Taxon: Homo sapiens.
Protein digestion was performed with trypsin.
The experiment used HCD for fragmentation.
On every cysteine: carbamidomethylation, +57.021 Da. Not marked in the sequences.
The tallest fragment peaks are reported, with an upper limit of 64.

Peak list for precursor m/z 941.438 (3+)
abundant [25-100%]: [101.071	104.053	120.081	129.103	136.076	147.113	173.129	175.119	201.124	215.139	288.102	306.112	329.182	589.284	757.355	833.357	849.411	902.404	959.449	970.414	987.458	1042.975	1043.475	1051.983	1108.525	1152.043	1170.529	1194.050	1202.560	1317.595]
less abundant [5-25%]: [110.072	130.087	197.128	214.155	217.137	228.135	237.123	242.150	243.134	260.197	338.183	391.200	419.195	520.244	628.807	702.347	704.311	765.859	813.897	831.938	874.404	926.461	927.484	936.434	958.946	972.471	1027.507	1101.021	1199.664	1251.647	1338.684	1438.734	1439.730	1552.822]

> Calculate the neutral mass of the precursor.
2821.292 Da, which is the difference m/z − 1.00728 multiplied by 3.

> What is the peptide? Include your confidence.
SSMITSLEGLGTDNVFSLHEDNHYR (0.99)

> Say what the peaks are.
104.053 = imm(M), 110.072 = imm(H), 120.081 = imm(F), 136.076 = imm(Y), 173.129 = internal SL-CO, 175.119 = y1, 197.128 = internal IT-H2O, 201.124 = internal SL, 215.139 = internal IT, 228.135 = internal GLG, 243.134 = internal LE, 288.102 = b3-H2O, 306.112 = b3, 329.182 = internal GLGT, 338.183 = y2, 391.200 = a4, 419.195 = b4, 520.244 = b5, 589.284 = y4, 702.347 = b7-H2O, 704.311 = y5, 765.859 = y12²⁺, 833.357 = y6, 849.411 = b8, 902.404 = y15²⁺, 958.946 = y16²⁺, 959.449 = y16²⁺ 13C, 970.414 = y7, 987.458 = y17²⁺, 1042.975 = y18-H2O²⁺, 1043.475 = y18-NH3²⁺, 1051.983 = y18²⁺, 1108.525 = y19²⁺, 1152.043 = y20²⁺, 1170.529 = y9, 1194.050 = y21-NH3²⁺, 1202.560 = y21²⁺, 1317.595 = y10

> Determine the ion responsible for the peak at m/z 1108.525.
The signal at m/z 1108.525 is annotated y19²⁺: the last 19 residues (LEGLGTDNVFSLHEDNHYR), charge 2+.

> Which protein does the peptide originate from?
WD repeat and FYVE domain-containing protein 3 (WDFY3, Q8IZQ1), residues 979 to 1003.

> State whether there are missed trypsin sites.
None were missed.